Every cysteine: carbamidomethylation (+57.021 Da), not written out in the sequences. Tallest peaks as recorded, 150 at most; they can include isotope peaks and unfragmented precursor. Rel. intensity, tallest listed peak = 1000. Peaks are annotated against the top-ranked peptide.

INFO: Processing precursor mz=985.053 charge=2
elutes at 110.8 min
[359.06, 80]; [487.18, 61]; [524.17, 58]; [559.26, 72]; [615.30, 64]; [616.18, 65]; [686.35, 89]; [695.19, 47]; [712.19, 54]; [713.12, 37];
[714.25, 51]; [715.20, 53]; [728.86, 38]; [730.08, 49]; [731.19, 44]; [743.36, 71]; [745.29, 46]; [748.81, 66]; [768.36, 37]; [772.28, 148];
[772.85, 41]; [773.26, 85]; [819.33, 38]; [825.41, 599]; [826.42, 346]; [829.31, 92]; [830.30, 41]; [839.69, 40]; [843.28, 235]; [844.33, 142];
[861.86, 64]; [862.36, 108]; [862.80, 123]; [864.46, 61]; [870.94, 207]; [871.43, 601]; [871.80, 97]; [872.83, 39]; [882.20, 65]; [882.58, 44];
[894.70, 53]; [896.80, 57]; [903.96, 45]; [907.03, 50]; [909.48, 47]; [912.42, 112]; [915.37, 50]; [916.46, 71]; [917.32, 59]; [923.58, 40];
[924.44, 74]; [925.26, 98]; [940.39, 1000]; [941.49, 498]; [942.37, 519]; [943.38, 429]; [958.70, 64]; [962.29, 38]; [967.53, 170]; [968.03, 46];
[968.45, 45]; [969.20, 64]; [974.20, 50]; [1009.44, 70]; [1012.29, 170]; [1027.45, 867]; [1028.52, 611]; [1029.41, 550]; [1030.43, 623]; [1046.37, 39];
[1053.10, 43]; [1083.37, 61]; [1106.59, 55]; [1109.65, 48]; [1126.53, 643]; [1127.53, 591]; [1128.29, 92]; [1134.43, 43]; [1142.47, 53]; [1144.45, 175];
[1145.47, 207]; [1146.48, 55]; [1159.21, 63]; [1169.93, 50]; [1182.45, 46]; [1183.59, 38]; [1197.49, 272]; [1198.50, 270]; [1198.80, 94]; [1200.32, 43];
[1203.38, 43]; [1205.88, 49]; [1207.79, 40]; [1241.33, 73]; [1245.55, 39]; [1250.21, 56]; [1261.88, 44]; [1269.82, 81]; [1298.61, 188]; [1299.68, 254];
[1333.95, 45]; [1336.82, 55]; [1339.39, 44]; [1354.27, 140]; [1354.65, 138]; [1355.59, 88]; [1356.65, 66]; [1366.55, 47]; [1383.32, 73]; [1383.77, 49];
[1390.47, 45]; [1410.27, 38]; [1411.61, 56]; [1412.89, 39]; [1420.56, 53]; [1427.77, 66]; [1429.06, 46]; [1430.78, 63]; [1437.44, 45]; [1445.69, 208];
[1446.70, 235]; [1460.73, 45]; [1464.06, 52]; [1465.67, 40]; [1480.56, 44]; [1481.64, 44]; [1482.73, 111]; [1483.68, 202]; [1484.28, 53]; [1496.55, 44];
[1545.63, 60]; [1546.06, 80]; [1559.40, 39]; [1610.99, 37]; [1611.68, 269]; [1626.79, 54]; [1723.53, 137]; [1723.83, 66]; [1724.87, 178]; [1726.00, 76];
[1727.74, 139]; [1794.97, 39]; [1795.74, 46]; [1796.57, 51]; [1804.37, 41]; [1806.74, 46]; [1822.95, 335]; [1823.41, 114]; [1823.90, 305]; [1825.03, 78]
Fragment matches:
359.06: y(3)
487.18: y(4)
615.30: y(6)
825.41: y(8)
940.39: y(9)
1027.45: y(10)
1126.53: y(11)
1197.49: y(12)
1298.61: y(13)
1445.69: y(14)
871.43: y(17) 2+
524.17: b(5)
772.28: b(7)
843.28: b(8)
942.37: b(9)
1144.45: b(11)
1354.65: b(13)
1411.61: b(14)
1482.73: b(15)
1822.95: b(18)
1009.44: y(10)-H2O
1626.79: y(16)-NH3
924.44: b(9)-H2O
826.42: y(8) isotope
844.33: b(8) isotope
941.49: y(9) isotope
1028.52: y(10) isotope
1355.59: b(13) isotope
1446.70: y(14) isotope
Sequences that fit:
- DIPVVFTAVSDPLGAQLVK (99%)
Modified residues: none; Matched intensity: 44%; Neutral mass: 1968.091 Da

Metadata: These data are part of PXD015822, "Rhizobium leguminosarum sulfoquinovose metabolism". Source species: Rhizobium cf. leguminosarum. Sample conditions: material: whole cell lysate; treatment: sulfoquinovose. The peptides come from proteins digested with trypsin. Spectra from LTQ Orbitrap Elite, fragmentation method CID. The fragment scans are low resolution (about ±0.5 m/z).